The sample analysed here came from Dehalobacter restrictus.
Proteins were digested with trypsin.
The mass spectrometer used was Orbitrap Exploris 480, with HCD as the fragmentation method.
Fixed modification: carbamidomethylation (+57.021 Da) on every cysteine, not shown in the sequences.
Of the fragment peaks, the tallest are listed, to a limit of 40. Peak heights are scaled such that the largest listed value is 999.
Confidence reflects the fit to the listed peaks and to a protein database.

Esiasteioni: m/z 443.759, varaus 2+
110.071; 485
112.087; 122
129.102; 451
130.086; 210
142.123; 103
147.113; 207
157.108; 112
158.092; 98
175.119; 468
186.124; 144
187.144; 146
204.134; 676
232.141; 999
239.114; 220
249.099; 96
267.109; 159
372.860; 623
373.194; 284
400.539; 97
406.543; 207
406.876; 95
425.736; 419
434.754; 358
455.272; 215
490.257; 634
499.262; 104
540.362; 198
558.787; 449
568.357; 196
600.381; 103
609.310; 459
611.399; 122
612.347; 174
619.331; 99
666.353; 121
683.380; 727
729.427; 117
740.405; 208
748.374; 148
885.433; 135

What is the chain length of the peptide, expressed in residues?
Its length is 8 residues.

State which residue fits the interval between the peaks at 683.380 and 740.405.
Here the gap is 57.025, a match for glycine (G) with its residue mass of 57.021.

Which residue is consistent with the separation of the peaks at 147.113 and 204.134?
The distance between the peaks is 57.021, which fits the residue mass of glycine (G), 57.021.

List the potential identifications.
1) RNLALDGK | near certain

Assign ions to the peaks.
112.09 [immonium R-NH3], 129.10 [y1-H2O], 130.09 [y1-NH3], 147.11 [y1], 186.12 [y2-H2O], 204.13 [y2], 434.75 [prec-H2O(2+)], 455.27 [b4], 540.36 [a5], 568.36 [b5], 666.35 [b6-NH3], 683.38 [b6], 740.41 [b7]